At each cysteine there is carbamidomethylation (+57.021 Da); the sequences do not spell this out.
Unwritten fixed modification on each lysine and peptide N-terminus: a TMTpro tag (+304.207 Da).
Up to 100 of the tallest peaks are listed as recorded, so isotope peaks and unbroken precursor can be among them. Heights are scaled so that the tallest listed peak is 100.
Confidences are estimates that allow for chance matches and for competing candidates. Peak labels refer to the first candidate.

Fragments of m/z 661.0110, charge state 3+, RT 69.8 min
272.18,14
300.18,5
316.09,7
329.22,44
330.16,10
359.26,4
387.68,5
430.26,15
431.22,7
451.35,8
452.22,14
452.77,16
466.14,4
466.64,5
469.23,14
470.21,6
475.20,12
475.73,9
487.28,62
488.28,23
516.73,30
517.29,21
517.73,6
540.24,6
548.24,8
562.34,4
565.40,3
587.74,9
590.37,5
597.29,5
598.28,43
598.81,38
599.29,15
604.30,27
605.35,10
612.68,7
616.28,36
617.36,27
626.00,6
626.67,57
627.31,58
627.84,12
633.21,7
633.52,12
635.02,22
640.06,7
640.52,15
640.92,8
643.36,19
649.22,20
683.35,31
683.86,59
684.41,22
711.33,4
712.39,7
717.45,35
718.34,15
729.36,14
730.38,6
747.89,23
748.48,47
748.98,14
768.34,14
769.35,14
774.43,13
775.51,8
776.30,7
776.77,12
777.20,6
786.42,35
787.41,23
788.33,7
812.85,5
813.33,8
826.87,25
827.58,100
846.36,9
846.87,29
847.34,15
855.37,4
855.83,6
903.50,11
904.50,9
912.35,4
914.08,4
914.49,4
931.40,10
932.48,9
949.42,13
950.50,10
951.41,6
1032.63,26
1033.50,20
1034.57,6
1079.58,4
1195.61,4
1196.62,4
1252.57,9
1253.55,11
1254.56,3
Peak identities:
| m/z | ion |
|---|---|
| 272.18 | y2 |
| 329.22 | y3 |
| 430.26 | y4 |
| 487.28 | y5 |
| 616.28 | y6 |
| 729.36 | y7 |
| 786.42 | y8 |
| 949.42 | y9 |
| 475.20 | y9++ |
| 717.45 | b4 |
| 774.43 | b5 |
| 903.50 | b6 |
| 1032.63 | b7 |
| 1195.61 | b8 |
| 598.28 | b8++ |
| 1252.57 | b9 |
| 627.31 | b9++ |
| 683.86 | b10++ |
| 747.89 | b11++ |
| 826.87 | b13++ |
| 855.37 | b14++ |
| 469.23 | y5-H2O |
| 711.33 | y7-H2O |
| 712.39 | y7-NH3 |
| 604.30 | y11++ or b3 |
| 488.28 | y5 13C |
| 718.34 | b4 13C |
| 730.38 | y7 13C |
| 775.51 | b5 13C |
| 787.41 | y8 13C |
| 950.50 | y9 13C |
| 1033.50 | b7 13C |
| 1196.62 | b8 13C |
What it could be:
* DAILGEEYGIEGTGPR, 0.99
PTMs: only the fixed ones | Theoretical neutral mass: 1980.0125 Da | Error: -0.7 ppm | Share of listed intensity explained: 44% | Backbone bonds with an ion: 11 of 15 | Stretches of unproven order: D1-L4, P15-R16

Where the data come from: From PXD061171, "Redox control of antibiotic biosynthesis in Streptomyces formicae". Sampled organism(s): Streptomyces formicae. Experimental condition: material: whole-cell biomass; medium: SFM agar; time: 5 days growth. Cleaved with trypsin. The peptide ions were fragmented by CID; the mass spectrometer was Orbitrap Eclipse. Low-resolution MS/MS; allow 0.5 m/z on fragment masses.